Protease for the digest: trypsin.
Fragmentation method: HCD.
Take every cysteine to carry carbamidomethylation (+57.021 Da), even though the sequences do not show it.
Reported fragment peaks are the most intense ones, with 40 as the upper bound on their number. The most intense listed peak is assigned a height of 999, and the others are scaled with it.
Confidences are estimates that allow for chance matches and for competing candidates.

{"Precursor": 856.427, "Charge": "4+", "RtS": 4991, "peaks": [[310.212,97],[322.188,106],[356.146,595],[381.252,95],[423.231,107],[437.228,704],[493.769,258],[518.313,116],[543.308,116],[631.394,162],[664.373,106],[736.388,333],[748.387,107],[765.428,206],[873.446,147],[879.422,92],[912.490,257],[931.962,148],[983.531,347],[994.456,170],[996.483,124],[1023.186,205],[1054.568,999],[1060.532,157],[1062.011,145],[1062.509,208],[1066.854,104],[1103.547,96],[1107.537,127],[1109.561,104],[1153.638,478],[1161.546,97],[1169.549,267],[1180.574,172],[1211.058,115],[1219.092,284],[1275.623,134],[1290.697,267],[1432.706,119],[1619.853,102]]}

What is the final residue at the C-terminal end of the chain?
R = arginine.

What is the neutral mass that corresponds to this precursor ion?
The expression (m/z − 1.00728) × 4 evaluates to 3421.679 Da.

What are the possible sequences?
PEEPVLAHIVSQMENESNQHVAAFTYNVLR
Confidence in the match: 0.99

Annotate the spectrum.
310.21 int PVL
322.19 int LAH
356.15 b3
381.25 int PVLA
437.23 b8 2+
493.77 b9 2+
518.31 int PVLAH
543.31 b10 2+
631.39 int PVLAHI
664.37 y5
736.39 b7
765.43 y6
873.45 b8
912.49 y7
931.96 y16 2+
983.53 y8
994.46 b18-NH3 2+
996.48 y17 2+
1023.19 y27 3+
1054.57 y9
1062.01 y18 2+
1062.51 y18 2+ isotope
1153.64 y10
1169.55 y20 2+
1219.09 y21 2+
1275.62 y22 2+
1290.70 y11

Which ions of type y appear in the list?
y5, y6, y7, y8, y9, y10, y11, y16, y17, y18, y20, y21, y22 and y27.

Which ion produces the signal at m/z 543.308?
The ion at m/z 543.308 is b10 2+, corresponding to the first 10 residues (PEEPVLAHIV), charge 2+.